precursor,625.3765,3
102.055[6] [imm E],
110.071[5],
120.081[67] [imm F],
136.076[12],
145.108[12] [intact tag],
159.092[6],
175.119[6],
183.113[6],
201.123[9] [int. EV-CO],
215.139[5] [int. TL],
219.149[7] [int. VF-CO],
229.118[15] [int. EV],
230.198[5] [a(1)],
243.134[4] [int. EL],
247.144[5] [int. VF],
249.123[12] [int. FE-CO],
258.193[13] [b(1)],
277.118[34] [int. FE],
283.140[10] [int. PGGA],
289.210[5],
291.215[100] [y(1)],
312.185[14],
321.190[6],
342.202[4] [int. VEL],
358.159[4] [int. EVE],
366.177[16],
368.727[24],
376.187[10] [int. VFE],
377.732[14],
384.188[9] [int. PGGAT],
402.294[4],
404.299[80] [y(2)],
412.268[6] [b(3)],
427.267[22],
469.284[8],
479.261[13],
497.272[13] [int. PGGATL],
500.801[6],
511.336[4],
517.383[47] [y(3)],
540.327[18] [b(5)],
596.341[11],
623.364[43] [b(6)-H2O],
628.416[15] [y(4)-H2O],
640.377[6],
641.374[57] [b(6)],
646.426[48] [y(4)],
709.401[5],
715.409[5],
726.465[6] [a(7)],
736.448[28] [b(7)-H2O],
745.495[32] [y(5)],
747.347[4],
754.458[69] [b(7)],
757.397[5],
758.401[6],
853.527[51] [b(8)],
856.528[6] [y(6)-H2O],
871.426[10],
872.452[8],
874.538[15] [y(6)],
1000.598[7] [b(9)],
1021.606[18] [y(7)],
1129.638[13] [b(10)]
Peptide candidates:
#1 (+144.10)-IPGGATLVFEVELLK(+144.10)	99%
Mods: an iTRAQ 4-plex tag on the N-terminus and an iTRAQ 4-plex tag on K15 | Molecular formula: C83[13C]6H148N18[15N]2O23 | Error: -4.9 ppm | Matched intensity: 80% | Backbone bonds with an ion: 12 of 14 | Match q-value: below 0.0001 | Species: Mus musculus

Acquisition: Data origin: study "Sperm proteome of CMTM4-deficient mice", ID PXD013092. Sampled organism(s): Mus musculus. Sample details: material: sperm; itraq mix: Cmtm4 knockout and wild type. Digestion: trypsin. Which instrument? Q Exactive.